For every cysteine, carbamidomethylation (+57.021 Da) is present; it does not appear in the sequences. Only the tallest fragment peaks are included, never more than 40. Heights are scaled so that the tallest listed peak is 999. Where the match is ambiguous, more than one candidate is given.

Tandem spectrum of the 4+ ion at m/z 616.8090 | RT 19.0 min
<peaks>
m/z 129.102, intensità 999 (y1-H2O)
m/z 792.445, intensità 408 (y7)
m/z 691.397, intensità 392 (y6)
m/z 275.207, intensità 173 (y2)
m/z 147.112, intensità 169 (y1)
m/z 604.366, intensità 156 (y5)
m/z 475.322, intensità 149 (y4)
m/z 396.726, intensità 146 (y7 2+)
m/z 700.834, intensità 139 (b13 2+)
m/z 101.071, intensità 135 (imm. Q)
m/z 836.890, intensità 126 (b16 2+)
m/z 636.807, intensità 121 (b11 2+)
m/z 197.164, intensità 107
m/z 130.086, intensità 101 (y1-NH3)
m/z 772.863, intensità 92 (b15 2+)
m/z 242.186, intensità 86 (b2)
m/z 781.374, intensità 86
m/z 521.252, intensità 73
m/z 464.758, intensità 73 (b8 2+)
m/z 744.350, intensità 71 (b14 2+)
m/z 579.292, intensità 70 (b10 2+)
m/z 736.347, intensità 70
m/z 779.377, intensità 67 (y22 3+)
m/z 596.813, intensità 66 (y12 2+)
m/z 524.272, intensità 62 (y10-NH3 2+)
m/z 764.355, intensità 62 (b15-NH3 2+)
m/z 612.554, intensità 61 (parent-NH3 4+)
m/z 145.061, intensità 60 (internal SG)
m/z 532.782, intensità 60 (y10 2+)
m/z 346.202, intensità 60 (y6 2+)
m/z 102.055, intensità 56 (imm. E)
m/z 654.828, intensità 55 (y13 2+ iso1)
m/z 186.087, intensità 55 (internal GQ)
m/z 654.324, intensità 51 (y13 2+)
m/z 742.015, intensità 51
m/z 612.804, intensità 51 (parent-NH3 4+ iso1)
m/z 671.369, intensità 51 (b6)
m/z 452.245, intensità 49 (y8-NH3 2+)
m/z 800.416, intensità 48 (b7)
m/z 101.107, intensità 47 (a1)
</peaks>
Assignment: KIEGKDEKNDN(deam)GASGQTSESIKK (confidence 99%)
Modified residues: deamidation on N11
Calculated monoisotopic mass: 2463.2089 Da
Observed mass: 2463.207 Da

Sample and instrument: Biological source: Homo sapiens. Recorded for this sample: method: strong cation exchange fractionation; extract: strong cation exchange peptide fraction; fraction: SCX fraction 5. Proteins were cut into peptides with trypsin. Peptide fragmentation: HCD.